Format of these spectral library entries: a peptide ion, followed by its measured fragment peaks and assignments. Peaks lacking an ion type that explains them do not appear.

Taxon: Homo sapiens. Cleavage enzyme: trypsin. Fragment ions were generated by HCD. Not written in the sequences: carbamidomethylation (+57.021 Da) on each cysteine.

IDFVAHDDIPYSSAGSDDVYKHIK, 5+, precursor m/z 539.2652
110.072, 0.18 "Imm-H";
120.081, 0.39 "Imm-F";
129.102, 0.25 "y1-H2O";
130.087, 0.09 "y1-NH3";
136.076, 1.00 "Imm-Y";
147.113, 0.22 "y1";
201.124, 0.22 "a2";
229.118, 0.27 "b2";
260.197, 0.33 "y2";
397.255, 0.12 "y3";
439.156, 0.10 "internal AHDD";
457.205, 0.14 "b8++";
572.294, 0.11 "y10-H2O++";
581.298, 0.44 "y10++";
616.819, 0.29 "y11++";
660.334, 0.30 "y12++";
688.413, 0.13 "y5";
703.855, 0.19 "y13++";
704.356, 0.20 "y13++ M+1";
798.378, 0.16 "b7";
913.405, 0.72 "b8";
1026.489, 0.66 "b9"
Certainty: confident

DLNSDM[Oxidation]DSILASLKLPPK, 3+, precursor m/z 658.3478
129.102, 0.15 "y1-H2O";
130.086, 0.02 "y1-NH3";
147.112, 0.07 "y1";
174.087, 0.02 "internal NS-CO";
195.113, 0.01 "internal PP";
201.123, 1.00 "a2";
202.082, 0.08 "internal NS";
211.109, 0.01 "b2-H2O";
226.154, 0.05 "y2-H2O";
227.175, 0.01 "internal IL";
228.133, 0.01 "internal LN";
229.118, 0.16 "b2";
244.165, 0.25 "y2";
263.068, 0.10 "internal DM[Oxidation]";
323.207, 0.08 "y3-H2O";
325.149, 0.01 "b3-H2O";
332.090, 0.02 "internal SDM[Oxidation]-H2O";
341.217, 0.79 "y3";
343.159, 0.02 "b3";
350.101, 0.04 "internal SDM[Oxidation]";
378.096, 0.03 "internal DM[Oxidation]D";
400.252, 0.01 "internal ASLK";
442.302, 0.02 "internal SLKL";
465.128, 0.05 "internal SDM[Oxidation]D";
483.819, 0.03 "y9++";
582.395, 0.04 "y5";
695.474, 0.02 "y6";
782.510, 0.10 "y7";
853.549, 0.15 "y8";
966.634, 0.14 "y9";
1079.716, 0.02 "y10";
1166.742, 0.01 "y11"
Certainty: confident